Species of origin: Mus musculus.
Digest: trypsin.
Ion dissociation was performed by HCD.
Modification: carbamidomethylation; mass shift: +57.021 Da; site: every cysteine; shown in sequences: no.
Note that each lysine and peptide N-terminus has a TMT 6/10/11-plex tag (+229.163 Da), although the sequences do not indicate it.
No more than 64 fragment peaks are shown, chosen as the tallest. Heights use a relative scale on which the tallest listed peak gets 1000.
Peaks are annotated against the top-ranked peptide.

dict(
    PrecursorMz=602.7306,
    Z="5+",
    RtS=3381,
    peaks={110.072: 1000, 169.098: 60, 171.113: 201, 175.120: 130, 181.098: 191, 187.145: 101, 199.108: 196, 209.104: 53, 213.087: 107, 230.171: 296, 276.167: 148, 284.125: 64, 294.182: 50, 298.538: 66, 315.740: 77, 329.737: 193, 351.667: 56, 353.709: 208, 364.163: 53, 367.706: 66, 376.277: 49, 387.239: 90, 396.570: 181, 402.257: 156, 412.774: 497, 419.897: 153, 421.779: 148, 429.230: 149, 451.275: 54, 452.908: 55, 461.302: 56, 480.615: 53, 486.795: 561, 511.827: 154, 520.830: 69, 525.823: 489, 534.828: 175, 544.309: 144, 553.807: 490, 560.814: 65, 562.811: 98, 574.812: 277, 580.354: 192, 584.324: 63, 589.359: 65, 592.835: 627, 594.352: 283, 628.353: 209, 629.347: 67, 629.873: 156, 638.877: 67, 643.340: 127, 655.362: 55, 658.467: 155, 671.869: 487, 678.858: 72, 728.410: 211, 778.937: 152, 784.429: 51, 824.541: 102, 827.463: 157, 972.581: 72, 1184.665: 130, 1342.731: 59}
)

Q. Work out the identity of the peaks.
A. 175.120 [y1], 451.275 [y6(2+)], 972.581 [y7], 486.795 [y7(2+)], 544.309 [y8(2+)], 1184.665 [y9], 592.835 [y9(2+)], 628.353 [y10(2+)], 1342.731 [y11], 671.869 [y11(2+)], 728.410 [y12(2+)], 778.937 [y13(2+)], 827.463 [y14(2+)], 658.467 [b2], 329.737 [b2(2+)], 574.812 [b6(2+)], 643.340 [b7(2+)], 429.230 [b7(3+)], 678.858 [b8(2+)], 452.908 [b8(3+)], 584.324 [y9-NH3(2+)], 824.541 [b4-H3PO4], 412.774 [b4-H3PO4(2+)], 461.302 [b5-H3PO4(2+)], 525.823 [b6-H3PO4(2+)], 594.352 [b7-H3PO4(2+)], 629.873 [b8-H3PO4(2+)], 169.098 [int(AP)], 171.113 [int(PT-CO)], 181.098 [int(PT-H2O)], 199.108 [int(PT)], 209.104 [int(HA)], 213.087 [int(PD)], 284.125 [int(APD)], 364.163 [int(PEH)], 110.072 [imm H], 230.171 [tag ion]

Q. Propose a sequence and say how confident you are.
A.
- AKPS(+79.97)PEHAPTISAPDASGPQKR | 0.99

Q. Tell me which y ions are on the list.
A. y1, y6, y7, y8, y9, y10, y11, y12, y13 and y14.

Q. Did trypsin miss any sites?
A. Yes, 1; the enzyme did not cut after K21.

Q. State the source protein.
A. Peroxisomal biogenesis factor 19 (Pex19, Q8VCI5), residues 32 to 53.

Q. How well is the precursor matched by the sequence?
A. m/z (calc) = 602.7283; error = +3.7 ppm.